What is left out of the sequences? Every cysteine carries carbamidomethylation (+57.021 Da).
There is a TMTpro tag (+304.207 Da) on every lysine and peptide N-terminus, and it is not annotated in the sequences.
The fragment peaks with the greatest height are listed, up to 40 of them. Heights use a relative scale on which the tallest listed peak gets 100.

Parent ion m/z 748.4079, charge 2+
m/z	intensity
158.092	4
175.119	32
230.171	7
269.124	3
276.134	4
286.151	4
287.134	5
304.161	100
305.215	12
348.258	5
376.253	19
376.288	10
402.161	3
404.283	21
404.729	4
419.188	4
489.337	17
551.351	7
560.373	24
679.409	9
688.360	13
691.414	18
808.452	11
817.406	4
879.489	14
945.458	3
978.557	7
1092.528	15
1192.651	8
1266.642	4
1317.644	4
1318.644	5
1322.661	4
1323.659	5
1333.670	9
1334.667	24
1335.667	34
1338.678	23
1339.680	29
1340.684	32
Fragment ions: y1-NH3 at 158.092, y1 at 175.119, internal FQ at 276.134, y2-H2O at 286.151, y2-NH3 at 287.134, y2 at 304.161, intact tag at 305.215, a1 at 376.288, y3-NH3 at 402.161, b1 at 404.283, y3 at 419.188, b2 at 551.351, b3 at 679.409, y6 at 688.360, b4 at 808.452, y7 at 817.406, b5 at 879.489, y8 at 945.458, b6 at 978.557, y9 at 1092.528, b8 at 1192.651
ID: VFQEAVVDER
Assignment confidence: almost certain, 99%
Not ruled out: none close
Monoisotopic mass: 1494.8003 Da; Precursor mass error: +0.6 ppm; Intensity explained: 52%; Cleavages seen: 9 of 9; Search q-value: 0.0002; Organism: Homo sapiens

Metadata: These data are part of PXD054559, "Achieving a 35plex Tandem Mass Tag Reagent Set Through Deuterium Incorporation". Derived from Homo sapiens. Experimental condition: material: cells. Digestion protease: trypsin. The method of fragmentation was HCD.